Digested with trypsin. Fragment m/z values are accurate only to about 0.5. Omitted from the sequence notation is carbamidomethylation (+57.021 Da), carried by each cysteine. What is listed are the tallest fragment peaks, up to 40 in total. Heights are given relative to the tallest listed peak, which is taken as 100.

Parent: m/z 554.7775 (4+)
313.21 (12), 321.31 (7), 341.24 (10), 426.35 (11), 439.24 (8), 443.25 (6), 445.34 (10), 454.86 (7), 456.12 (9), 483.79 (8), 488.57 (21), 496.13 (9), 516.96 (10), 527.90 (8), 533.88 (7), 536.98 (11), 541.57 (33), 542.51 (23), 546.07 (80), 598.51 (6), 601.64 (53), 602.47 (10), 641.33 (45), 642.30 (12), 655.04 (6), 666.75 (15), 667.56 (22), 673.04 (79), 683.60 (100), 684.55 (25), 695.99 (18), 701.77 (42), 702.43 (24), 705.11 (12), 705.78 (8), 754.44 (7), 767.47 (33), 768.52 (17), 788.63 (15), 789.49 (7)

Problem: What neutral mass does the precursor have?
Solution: With 1.00728 as the proton mass, (m/z − 1.00728) × 4 = 2215.081 Da.

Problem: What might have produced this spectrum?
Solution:
* LSTEGVDKIHDLGPLSDYEK (prob. 99%)

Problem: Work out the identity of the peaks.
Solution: 683.60 [b13(2+)], 673.04 [y18(3+)], 641.33 [y5], 701.77 [y19(3+)], 702.43 [b7], 488.57 [b14(3+) or b5], 788.63 [b15(2+)], 642.30 [y5+i], 426.35 [y7(2+)], 456.12 [b13(3+)], 439.24 [y3], 321.31 [y5(2+)], 454.86 [y8(2+)], 754.44 [y6], 598.51 [b11(2+)], 655.04 [b12(2+)]